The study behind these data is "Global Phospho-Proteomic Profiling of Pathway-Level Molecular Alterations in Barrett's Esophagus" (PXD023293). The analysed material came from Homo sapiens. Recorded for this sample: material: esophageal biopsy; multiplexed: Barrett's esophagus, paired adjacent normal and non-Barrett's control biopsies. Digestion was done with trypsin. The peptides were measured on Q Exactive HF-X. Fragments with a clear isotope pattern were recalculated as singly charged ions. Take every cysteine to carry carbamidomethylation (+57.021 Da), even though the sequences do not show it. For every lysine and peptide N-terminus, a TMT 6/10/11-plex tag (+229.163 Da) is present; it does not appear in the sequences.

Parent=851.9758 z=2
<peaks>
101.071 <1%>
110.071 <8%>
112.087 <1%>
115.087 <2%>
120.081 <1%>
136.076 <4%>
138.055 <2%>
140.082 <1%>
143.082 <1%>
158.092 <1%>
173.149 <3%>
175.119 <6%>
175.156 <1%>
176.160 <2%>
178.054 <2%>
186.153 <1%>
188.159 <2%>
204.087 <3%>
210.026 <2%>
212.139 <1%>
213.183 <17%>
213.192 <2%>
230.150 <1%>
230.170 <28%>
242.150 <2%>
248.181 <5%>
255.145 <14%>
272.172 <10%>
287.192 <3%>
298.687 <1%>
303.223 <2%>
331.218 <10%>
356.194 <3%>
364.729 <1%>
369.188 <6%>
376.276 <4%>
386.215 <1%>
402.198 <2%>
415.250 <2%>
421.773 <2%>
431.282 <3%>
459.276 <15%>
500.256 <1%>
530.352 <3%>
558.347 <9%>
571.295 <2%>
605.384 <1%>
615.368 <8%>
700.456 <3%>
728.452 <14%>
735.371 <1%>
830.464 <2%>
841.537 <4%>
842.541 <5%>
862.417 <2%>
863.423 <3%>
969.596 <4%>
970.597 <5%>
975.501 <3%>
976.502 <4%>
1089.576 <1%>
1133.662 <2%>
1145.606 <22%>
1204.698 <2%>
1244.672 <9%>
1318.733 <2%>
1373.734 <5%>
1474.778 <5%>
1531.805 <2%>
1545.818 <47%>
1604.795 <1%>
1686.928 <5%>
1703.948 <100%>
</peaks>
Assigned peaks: 175.119: y1 +R, 272.172: y2 +P, 386.215: y3 +N, 500.256: y4 +N, 571.295: y5 +A, 862.417: y7 +QY, 975.501: y8 +I, 1145.606: y10 +GL, 1244.672: y11 +V, 331.218: b1 +T, 459.276: b2 +Q, 558.347: b3 +V, 615.368: b4 +G, 728.452: b5 +L, 841.537: b6 +I, 969.596: b7 +Q, 158.092: y1-NH3, 255.145: y2-NH3, 369.188: y3-NH3, 303.223: a1, 431.282: a2, 530.352: a3, 700.456: a5, 101.071: immonium Q, 112.087: immonium R-NH3, 136.076: immonium Y, 230.170: whole tag
Likeliest peptide: TQVGLIQYANNPR
Confidence in the match: 0.99
Other possibilities: none in contention
Molecular formula: C72[13C]4H124N21[15N]O22; Theoretical neutral mass: 1701.9365 Da; Precursor error: +0.3 ppm; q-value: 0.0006; Protein's organism: Homo sapiens; Residues whose order the peaks leave open: none